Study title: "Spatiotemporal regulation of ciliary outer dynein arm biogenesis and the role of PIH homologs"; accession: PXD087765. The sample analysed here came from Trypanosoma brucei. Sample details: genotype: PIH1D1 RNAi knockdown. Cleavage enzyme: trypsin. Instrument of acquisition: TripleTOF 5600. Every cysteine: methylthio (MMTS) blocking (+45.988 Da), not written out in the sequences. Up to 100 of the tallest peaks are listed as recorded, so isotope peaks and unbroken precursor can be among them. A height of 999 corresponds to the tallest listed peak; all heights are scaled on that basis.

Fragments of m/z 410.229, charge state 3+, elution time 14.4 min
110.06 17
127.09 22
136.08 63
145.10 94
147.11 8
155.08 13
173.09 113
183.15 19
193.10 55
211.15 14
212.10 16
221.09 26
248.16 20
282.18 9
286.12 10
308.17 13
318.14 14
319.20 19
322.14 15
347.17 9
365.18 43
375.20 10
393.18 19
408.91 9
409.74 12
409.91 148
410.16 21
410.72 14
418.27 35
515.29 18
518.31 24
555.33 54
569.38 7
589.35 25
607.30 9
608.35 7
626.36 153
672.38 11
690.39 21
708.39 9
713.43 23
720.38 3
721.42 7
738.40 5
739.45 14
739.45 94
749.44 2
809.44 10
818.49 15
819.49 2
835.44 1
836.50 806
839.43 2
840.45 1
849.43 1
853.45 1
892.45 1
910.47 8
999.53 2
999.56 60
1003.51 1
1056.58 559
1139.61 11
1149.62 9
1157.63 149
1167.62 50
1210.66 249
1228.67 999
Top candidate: ATGYPLAHVATK, 0.99
Mods: none; Molecular formula: C56H89N15O16; Theoretical neutral mass: 1227.6612 Da; Explained intensity: 81%; Protein match: Carbamoyl phosphate synthase arginine-specific large chain (Tb05.6E7.720, Q57U86); Position in protein: 676-687; Species: Trypanosoma brucei; Observed mass: 1227.665 Da
Explained peaks: 136.08 [imm(Y)]; 145.10 [a2]; 147.11 [y1]; 155.08 [b2-H2O]; 173.09 [b2]; 183.15 [int PL-CO]; 193.10 [int GY-CO]; 211.15 [int PL]; 212.10 [b3-H2O]; 221.09 [int GY]; 248.16 [y2]; 282.18 [int PLA]; 308.17 [int AHV]; 318.14 [int GYP]; 319.20 [y3]; 322.14 [int TGY]; 365.18 [a4]; 393.18 [b4]; 418.27 [y4]; 518.31 [int PLAHV]; 555.33 [y5]; 589.35 [int PLAHVA]; 608.35 [y6-H2O]; 626.36 [y6]; 739.45 [y7]; 818.49 [y8-H2O]; 819.49 [y8-H2O isotope]; 836.50 [y8]; 999.56 [y9]; 1056.58 [y10]; 1139.61 [y11-H2O]; 1157.63 [y11]; 1228.67 [precursor]